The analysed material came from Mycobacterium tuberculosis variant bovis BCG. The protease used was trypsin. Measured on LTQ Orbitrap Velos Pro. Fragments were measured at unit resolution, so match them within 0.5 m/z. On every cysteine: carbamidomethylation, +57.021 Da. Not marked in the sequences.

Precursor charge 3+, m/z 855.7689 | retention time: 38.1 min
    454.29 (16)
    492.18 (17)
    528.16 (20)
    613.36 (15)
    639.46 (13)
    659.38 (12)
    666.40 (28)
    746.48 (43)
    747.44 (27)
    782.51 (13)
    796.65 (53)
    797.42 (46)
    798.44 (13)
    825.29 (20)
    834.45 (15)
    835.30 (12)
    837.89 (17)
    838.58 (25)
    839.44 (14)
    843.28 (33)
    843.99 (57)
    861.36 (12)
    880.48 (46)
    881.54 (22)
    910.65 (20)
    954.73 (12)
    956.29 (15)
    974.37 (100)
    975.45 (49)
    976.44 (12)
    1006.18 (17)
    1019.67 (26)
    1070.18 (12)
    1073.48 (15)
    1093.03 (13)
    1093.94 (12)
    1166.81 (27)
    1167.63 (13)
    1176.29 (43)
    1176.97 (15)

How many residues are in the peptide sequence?
Peptide length = 23 residues.

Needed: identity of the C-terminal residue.
Lysine, K.

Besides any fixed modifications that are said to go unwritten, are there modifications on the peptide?
Yes, modified as follows: oxidation on M21.

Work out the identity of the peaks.
528.16 = y4+, 659.38 = y5+, 746.48 = y6+, 861.36 = y7+, 974.37 = y8+, 1073.48 = y9+, 843.28 = y15++, 1006.18 = y18++, 1070.18 = y19++, 1176.29 = y21++, 880.48 = b8+, 796.65 = b15++, 910.65 = b17++, 1019.67 = b19++, 1093.03 = b20++, 1166.81 = b21++, 956.29 = y8-H2O+, 834.45 = y15-H2O++, 747.44 = y6+ M+1, 881.54 = b8+ M+1, 975.45 = y8+ M+1

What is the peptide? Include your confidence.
{"TIVLKPEVPLDDGDVIDSMFM(+15.99)SK": "95%"}

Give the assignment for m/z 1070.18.
Ion y19++ is the peak at m/z 1070.18: the last 19 residues (KPEVPLDDGDVIDSMFMSK), charge 2+.

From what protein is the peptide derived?
Isocitrate dehydrogenase [NADP] 2 (icd-2, O53611), residues 209 to 231.

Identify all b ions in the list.
b8, b15, b17, b19, b20 and b21.

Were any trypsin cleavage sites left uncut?
No missed cleavages.